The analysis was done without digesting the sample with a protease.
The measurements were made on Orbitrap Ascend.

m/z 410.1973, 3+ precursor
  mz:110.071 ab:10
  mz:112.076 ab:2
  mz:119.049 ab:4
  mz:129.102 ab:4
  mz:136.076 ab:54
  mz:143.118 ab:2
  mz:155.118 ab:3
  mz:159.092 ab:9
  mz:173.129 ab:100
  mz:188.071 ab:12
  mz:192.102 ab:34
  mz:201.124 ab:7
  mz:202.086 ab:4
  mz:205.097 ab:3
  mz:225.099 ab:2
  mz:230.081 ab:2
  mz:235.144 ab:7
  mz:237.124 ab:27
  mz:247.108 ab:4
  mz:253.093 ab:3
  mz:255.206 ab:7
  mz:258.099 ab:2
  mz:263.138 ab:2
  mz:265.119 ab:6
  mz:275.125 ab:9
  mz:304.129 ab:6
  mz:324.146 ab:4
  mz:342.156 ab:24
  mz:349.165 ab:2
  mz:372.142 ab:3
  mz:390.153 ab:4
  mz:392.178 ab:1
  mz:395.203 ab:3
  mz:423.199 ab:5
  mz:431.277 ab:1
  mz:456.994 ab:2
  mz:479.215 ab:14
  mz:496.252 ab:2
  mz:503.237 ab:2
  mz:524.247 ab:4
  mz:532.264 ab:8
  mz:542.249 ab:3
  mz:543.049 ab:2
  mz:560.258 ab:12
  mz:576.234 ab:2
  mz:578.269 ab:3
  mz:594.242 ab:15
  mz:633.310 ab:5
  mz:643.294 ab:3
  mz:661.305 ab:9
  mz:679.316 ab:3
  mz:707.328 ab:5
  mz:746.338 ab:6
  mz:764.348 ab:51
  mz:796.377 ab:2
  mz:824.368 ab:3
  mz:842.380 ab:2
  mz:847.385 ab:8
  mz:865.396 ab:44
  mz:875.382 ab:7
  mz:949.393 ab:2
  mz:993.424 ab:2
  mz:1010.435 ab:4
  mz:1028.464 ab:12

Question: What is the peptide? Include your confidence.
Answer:
* TVYTGIDHHW | 0.99

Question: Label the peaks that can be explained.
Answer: 205.097 y1; 342.156 y2; 479.215 y3; 594.242 y4; 707.328 y5; 764.348 y6; 865.396 y7; 1028.464 y8; 201.124 b2; 324.146 y2-H2O; 576.234 y4-H2O; 746.338 y6-H2O; 847.385 y7-H2O; 173.129 a2; 225.099 internal-DH-CO; 235.144 internal-VY-CO; 237.124 internal-YT-CO; 247.108 internal-YT-H2O; 253.093 internal-DH; 263.138 internal-VY; 265.119 internal-YT; 275.125 internal-HH; 390.153 internal-DHH; 423.199 internal-GIDH; 503.237 internal-IDHH; 110.071 imm. H; 136.076 imm. Y; 159.092 imm. W

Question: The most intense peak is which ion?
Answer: m/z 173.129, ion a2, the first 2 residues (TV), charge 1+, minus CO.

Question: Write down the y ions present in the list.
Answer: y1, y2, y3, y4, y5, y6, y7 and y8.

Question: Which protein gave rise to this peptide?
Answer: DDB1- and CUL4-associated factor 13 (DCAF13, Q9NV06), residues 157 to 166.